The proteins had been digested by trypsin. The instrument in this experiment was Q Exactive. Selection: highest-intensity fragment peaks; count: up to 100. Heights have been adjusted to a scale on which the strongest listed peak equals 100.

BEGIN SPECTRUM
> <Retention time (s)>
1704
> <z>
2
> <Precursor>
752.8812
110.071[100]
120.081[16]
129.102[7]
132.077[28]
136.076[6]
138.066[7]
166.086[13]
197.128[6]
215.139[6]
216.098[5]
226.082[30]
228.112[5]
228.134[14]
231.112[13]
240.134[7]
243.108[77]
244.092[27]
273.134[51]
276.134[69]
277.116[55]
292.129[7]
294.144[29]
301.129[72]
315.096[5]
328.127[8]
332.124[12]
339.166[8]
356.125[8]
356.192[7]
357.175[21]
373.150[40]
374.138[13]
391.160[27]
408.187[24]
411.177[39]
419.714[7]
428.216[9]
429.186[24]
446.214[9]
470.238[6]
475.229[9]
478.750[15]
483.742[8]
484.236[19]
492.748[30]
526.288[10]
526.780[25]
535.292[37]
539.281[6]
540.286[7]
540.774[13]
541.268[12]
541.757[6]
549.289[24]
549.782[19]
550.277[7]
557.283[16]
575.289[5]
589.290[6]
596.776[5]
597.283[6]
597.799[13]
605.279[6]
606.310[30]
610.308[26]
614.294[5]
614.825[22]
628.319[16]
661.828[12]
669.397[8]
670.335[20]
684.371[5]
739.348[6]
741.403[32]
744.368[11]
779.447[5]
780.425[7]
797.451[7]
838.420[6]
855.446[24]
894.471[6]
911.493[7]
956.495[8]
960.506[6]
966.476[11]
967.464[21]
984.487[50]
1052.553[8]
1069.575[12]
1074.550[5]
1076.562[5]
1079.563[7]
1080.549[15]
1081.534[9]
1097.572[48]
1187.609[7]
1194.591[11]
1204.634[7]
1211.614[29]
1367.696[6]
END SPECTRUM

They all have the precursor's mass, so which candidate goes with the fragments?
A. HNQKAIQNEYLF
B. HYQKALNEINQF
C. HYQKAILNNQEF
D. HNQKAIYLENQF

Candidate B: HYQKALNEINQF. Series b and y, matched ions: 3 for A, 19 for B, 10 for C and 10 for D.

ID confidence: near certain
What each peak is:
mz,ion
110.071,imm H
120.081,imm F
136.076,imm Y
166.086,y1
216.098,internal NE-28
226.082,internal NE-18
228.134,internal LN
243.108,internal NQ
244.092,internal NE
273.134,a2
276.134,y2-18
277.116,y2-17
292.129,internal YQ
294.144,y2
301.129,b2
339.166,internal LNE-18
356.192,internal INQ
357.175,internal LNE
391.160,y3-17
408.187,y3
411.177,b3-18
419.714,b7-17^2+
428.216,internal ALNE
429.186,b3
483.742,b8-18^2+
484.236,b8-17^2+
492.748,b8^2+
540.286,b9-18^2+
540.774,b9-17^2+
549.289,b9^2+
557.283,b4
597.799,b10-17^2+
606.310,b10^2+
610.308,b5-18
628.319,b5
661.828,b11-17^2+
670.335,b11^2+
741.403,b6
744.368,precursor-17^2+
838.420,b7-17
855.446,b7
956.495,a8
966.476,b8-18
967.464,b8-17
984.487,b8
1069.575,a9
1076.562,y9
1079.563,b9-18
1080.549,b9-17
1097.572,b9
1187.609,y10-17
1194.591,b10-17
1204.634,y10
1211.614,b10
1367.696,y11